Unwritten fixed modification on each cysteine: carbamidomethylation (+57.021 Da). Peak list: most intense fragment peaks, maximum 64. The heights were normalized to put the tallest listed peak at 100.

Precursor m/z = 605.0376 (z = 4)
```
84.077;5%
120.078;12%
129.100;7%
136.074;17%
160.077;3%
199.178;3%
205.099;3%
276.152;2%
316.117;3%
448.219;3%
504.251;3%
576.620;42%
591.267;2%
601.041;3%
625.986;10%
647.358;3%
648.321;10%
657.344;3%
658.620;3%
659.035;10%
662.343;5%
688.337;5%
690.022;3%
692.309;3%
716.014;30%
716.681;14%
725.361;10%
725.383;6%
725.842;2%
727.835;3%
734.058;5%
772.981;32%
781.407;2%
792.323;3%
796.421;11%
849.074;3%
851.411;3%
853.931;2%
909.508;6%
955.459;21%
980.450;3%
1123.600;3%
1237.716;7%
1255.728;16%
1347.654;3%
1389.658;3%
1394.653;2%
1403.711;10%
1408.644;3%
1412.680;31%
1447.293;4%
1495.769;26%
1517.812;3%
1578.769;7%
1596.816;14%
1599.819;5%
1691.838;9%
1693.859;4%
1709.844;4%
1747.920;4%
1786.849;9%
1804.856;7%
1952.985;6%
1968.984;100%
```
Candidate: KSPEIDQNHLMDLGFTEDEAK
Confidence: tentative
Observed mass: 2416.121 Da
Interpreted peaks: 120.078 F immonium | 1578.769 b14 | 692.309 y6 | 1408.644 b12 | 448.219 b8-NH3++ | 591.267 y5

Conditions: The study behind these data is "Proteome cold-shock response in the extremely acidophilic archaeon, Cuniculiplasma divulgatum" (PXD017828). Source organism: Cuniculiplasma divulgatum. The protease used was trypsin.